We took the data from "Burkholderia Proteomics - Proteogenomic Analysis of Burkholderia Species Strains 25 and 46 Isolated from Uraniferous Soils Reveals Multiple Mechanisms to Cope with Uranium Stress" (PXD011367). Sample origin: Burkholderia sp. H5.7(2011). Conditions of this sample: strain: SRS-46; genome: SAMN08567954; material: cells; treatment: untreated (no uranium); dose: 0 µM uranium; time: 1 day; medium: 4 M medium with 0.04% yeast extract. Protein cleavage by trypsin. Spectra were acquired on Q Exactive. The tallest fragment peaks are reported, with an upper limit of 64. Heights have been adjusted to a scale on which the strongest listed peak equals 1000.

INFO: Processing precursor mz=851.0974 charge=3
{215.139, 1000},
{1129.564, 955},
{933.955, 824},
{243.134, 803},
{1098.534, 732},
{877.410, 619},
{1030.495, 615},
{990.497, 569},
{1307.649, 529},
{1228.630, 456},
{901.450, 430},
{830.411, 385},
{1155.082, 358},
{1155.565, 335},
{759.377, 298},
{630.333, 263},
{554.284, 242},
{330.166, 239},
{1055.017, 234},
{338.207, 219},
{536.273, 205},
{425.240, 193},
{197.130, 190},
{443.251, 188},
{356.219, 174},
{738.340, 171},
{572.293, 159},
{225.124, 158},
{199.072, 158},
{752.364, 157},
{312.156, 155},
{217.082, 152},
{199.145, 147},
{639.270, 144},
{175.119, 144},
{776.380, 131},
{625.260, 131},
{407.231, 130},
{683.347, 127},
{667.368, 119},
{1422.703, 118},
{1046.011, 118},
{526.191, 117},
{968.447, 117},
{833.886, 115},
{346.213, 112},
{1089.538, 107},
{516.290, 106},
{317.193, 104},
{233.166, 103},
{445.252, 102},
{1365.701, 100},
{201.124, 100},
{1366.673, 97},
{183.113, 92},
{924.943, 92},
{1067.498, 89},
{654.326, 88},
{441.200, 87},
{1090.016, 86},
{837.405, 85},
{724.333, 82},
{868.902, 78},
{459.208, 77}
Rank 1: ELLSEILSDEGHVVEAAENAQAAR
P(correct): 0.99
Not ruled out: nothing close
Modifications: none
Calculated mass: 2550.2562 Da
Share of listed intensity explained: 80%
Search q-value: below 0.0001
Measured neutral mass: 2550.270 Da
Order not fixed by the main ion series: E1-L2
Assigned peaks: y1 +R at 175.12 | y3 +AA at 317.19 | y4 +Q at 445.25 | y5 +A at 516.29 | y6 +N at 630.33 | y7 +E at 759.38 | y8 +A at 830.41 | y9 +A at 901.45 | y10 +E at 1030.50 | y12 +VV at 1228.63 | y13 +H at 1365.70 | y13 2+ at 683.35 | y15 2+ +EG at 776.38 | y16 2+ +D at 833.89 | y17 2+ +S at 877.41 | y18 2+ +L at 933.96 | y19 2+ +I at 990.50 | y20 2+ +E at 1055.02 | y21 2+ +S at 1098.53 | y22 2+ +L at 1155.08 | b2 +EL at 243.13 | b3 +L at 356.22 | b4 +S at 443.25 | b5 +E at 572.29 | b10 at 1129.56 | b13 +GHV at 1422.70 | y17-NH3 2+ at 868.90 | y18-H2O 2+ at 924.94 | y20-H2O 2+ at 1046.01 | y21-NH3 2+ at 1090.02 | b2-H2O at 225.12 | b3-H2O at 338.21 | b4-H2O at 425.24 | b5-H2O at 554.28 | b6-H2O at 667.37 | a2 at 215.14 | internal-LS-H2O at 183.11 | internal-SE-H2O at 199.07 | internal-VV at 199.15 | internal-LS at 201.12 | internal-SE at 217.08 | internal-LSE-H2O at 312.16 | internal-LSE at 330.17